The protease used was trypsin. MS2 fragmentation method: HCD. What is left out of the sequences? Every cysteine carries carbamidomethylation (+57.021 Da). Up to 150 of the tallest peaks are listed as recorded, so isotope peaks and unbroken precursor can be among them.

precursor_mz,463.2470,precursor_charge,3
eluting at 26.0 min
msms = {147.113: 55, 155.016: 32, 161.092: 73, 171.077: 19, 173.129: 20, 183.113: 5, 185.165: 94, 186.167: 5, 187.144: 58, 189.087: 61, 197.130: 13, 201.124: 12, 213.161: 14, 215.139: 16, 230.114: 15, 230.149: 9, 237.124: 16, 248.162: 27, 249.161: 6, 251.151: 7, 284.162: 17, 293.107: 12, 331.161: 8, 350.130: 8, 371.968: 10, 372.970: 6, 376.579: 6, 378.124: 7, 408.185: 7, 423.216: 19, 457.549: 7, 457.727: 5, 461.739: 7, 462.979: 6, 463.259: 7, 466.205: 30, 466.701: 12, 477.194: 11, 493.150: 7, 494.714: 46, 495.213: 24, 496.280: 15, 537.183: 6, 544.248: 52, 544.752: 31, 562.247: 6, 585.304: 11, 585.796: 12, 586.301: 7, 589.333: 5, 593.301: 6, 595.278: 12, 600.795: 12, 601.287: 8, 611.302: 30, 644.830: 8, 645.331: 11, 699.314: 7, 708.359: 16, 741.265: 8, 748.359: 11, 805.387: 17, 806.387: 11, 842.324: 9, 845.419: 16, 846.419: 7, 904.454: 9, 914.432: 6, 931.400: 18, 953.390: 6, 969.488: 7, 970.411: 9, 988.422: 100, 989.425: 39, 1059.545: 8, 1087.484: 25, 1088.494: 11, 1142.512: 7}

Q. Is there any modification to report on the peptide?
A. The answer is no.

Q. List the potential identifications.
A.
* VTQTIHLGDFEK, 99%

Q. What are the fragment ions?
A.
* 147.113 = y1
* 595.278 = y5
* 708.359 = y6
* 845.419 = y7
* 423.216 = y7++
* 1059.545 = y9
* 644.830 = y11++
* 201.124 = b2
* 585.304 = y10-H2O++
* 585.796 = y10-NH3++
* 183.113 = b2-H2O
* 173.129 = a2
* 586.301 = y10-NH3++ 13C
* 645.331 = y11++ 13C
* 846.419 = y7 13C

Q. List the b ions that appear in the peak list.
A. b2.

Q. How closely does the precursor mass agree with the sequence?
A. From the calculated m/z, 463.2454, an error of +3.5 ppm follows.

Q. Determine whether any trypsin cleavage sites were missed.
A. No site was missed.

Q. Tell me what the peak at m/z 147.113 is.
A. Ion y1 is the peak at m/z 147.113: the last residue (K), charge 1+.